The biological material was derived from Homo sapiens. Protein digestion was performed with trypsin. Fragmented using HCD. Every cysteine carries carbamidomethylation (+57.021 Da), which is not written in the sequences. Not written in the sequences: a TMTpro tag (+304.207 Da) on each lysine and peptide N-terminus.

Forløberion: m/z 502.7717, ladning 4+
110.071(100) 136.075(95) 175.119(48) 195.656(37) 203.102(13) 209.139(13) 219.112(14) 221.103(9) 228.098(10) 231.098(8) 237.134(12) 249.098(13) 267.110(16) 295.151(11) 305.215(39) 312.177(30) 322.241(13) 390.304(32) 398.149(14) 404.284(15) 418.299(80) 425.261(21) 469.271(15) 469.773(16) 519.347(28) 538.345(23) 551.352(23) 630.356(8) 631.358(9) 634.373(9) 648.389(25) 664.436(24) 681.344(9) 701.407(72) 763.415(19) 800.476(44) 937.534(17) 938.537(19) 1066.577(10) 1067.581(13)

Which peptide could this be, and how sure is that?
ITEYMEHVYLIHR
P(correct): 99%

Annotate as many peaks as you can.
110.071: imm H, 136.075: imm Y, 418.299: b1, 701.407: y5, 175.119: y1, 800.476: y6, 305.215: tag ion, 390.304: a1, 312.177: y2, 519.347: b2, 648.389: b3, 538.345: y4, 425.261: y3, 938.537: y7 iso1, 937.534: y7, 469.773: y7++ iso1, 267.110: int. EH, 469.271: y7++, 398.149: int. MEH, 209.139: int. HV-CO, 249.098: int. EH-H2O, 1067.581: y8 iso1, 203.102: int. TE-CO, 237.134: int. HV, 295.151: y2-NH3, 1066.577: y8, 231.098: int. TE

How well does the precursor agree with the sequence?
The calculated m/z comes out at 502.7716, for an error of +0.2 ppm.